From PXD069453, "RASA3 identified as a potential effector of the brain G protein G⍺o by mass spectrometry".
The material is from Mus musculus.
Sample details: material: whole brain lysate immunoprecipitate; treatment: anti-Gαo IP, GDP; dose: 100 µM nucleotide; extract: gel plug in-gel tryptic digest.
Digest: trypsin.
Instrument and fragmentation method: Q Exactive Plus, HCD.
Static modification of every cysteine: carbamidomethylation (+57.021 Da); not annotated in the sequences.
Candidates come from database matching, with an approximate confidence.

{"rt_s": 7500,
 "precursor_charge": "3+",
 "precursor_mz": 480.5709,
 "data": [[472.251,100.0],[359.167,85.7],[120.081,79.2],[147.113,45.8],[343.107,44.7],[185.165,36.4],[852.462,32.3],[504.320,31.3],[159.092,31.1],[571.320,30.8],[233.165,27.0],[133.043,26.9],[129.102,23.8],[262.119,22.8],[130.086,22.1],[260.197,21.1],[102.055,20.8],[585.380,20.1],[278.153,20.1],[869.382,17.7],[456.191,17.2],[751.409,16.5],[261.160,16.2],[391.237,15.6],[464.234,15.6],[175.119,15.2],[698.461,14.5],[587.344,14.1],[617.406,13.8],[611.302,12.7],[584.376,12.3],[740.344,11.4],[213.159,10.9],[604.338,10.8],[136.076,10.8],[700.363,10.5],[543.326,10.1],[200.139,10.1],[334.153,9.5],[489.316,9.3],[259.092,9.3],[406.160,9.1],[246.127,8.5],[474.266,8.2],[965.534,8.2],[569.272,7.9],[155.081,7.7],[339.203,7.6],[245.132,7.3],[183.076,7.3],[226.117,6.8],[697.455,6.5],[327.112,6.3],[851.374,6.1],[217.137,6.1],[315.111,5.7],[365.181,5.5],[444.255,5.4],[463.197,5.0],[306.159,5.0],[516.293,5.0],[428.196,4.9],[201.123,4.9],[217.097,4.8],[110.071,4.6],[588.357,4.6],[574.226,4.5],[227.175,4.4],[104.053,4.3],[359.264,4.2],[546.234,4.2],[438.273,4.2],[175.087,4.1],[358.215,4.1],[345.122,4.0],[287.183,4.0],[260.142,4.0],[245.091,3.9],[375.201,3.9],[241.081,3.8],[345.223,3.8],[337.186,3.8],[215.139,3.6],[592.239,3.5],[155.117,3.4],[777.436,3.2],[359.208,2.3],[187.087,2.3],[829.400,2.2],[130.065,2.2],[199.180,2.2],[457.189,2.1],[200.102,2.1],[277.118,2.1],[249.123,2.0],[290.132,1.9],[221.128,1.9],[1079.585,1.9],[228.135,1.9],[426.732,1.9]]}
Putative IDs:
#1 RSDLVEEFWMK (99%)
Mods: none
Formula: C65H98N16O19S
Theoretical neutral mass: 1438.6915 Da
Precursor error: -0.4 ppm
Intensity explained: 45%
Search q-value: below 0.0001
Protein match: [F-actin]-monooxygenase MICAL3 (Mical3, Q8CJ19)
Protein positions: 1318-1328
Taxon: Mus musculus
Stretches of unproven order: R1-D3
Assignments:
E immonium	102.055
M immonium	104.053
F immonium	120.081
y1-H2O	129.102
y1-NH3	130.086
y1	147.113
W immonium	159.092
y2-H2O	260.142
y2	278.153
b3	359.167
int(EEF)	406.160
a4	444.255
int(EFW)	463.197
y3	464.234
b4	472.251
a5	543.326
b5	571.320
int(EEFW)	592.239
y4	611.302
b6	700.363
y5	740.344
b7	829.400
y6-H2O	851.374
y6	869.382